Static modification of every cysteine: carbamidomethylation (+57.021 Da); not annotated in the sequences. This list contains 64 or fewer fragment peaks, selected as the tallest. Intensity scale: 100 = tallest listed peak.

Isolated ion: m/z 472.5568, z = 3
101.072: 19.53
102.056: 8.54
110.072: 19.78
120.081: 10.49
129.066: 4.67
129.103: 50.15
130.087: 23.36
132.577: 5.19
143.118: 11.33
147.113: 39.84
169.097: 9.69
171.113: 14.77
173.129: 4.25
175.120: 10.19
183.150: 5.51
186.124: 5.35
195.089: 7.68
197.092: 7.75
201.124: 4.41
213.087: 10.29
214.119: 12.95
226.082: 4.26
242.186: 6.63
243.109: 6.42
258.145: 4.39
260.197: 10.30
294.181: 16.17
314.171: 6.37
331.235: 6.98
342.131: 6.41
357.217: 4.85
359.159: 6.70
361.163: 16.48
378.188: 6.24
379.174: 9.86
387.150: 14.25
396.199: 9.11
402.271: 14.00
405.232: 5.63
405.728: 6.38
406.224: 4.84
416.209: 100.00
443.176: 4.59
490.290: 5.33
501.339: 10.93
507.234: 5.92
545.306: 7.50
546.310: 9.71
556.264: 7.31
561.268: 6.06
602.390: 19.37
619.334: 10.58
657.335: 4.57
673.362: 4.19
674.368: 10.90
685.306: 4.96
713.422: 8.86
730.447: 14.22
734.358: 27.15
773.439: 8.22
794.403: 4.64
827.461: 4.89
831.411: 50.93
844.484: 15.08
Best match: HGPSQDGDNTIFK
Certainty: 99%
Chemical formula: C60H90N18O22; Monoisotopic mass: 1414.6477 Da; Precursor error: +0.6 ppm; Share of listed intensity explained: 28%; Cleavages seen: 6 of 12; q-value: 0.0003; Protein: Interferon regulatory factor 5 (IRF5, Q13568); Residues: 53-65; Species: Homo sapiens; Neutral mass: 1414.649 Da
Ions assigned:
101.072 → imm. Q
110.072 → imm. H
120.081 → imm. F
129.103 → y1-H2O
130.087 → y1-NH3
147.113 → y1
195.089 → b2
294.181 → y2
361.163 → b4-H2O
379.174 → b4
507.234 → b5
794.403 → y7
Probably co-isolated: VNQTVAALK, charge 2, m/z 472.28; its peaks: b2 214.119, y2 260.197, y3 331.235, y4 402.271, y5 501.339, y6 602.390, y7 730.447

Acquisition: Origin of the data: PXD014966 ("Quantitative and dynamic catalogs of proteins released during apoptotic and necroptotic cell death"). Organism(s): Homo sapiens. The study maps proteins released by human myeloid cells undergoing TNF-induced apoptosis or necroptosis using label-free proteomics in time-course experiments. These runs are total proteomes of cells treated with vehicle, a caspase inhibitor, or TNF plus a SMAC mimetic for 1 to 7 hours. Conditions of this sample: treatment: vehicle (DMSO); time: 7 h; method: label-free. Enzyme used for proteolysis: trypsin. Fragmentation type: HCD.